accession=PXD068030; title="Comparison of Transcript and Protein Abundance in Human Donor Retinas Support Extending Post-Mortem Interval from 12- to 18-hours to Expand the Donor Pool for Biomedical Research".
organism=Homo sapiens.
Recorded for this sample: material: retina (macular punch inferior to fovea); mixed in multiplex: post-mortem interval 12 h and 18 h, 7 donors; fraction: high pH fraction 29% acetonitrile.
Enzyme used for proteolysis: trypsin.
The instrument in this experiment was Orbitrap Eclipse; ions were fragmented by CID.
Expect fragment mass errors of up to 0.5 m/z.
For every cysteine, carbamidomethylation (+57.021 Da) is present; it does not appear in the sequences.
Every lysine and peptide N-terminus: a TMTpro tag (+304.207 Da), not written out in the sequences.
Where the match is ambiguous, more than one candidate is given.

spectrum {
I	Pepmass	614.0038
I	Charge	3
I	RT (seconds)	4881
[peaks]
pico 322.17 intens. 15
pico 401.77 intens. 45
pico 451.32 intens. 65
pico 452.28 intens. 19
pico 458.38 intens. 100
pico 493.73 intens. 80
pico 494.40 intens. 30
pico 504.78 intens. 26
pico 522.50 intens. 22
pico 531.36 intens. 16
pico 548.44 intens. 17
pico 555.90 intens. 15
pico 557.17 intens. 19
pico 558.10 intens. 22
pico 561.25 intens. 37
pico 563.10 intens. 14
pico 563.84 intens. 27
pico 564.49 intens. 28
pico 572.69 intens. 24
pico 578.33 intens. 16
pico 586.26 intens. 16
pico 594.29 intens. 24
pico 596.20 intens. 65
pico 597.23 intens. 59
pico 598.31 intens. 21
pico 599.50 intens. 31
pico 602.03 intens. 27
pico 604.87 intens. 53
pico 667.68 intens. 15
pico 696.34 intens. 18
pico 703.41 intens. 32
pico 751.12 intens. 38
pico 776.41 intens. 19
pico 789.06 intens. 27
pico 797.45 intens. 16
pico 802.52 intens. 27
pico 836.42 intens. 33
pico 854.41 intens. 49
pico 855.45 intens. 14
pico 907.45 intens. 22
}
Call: ADVIVLAGTVCDFR - 99%
Modifications: only the fixed ones
Precursor error: +0.6 ppm
Bond coverage: 6 of 13
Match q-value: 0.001
Protein match: 2-hydroxyacyl-CoA lyase 2 (ILVBL, A1L0T0)
Location: 344-357
Observed mass: 1838.990 Da
Residues the ladder does not order: A1-I4, L6-A7, V10-D12, F13-R14
Labelled peaks:
322.17 y2
696.34 y5
797.45 y6
854.41 y7
703.41 b4
802.52 b5
493.73 b7^2+
522.50 b8^2+
563.84 b9-H2O^2+
751.12 b12-H2O^2+
855.45 y7 isotope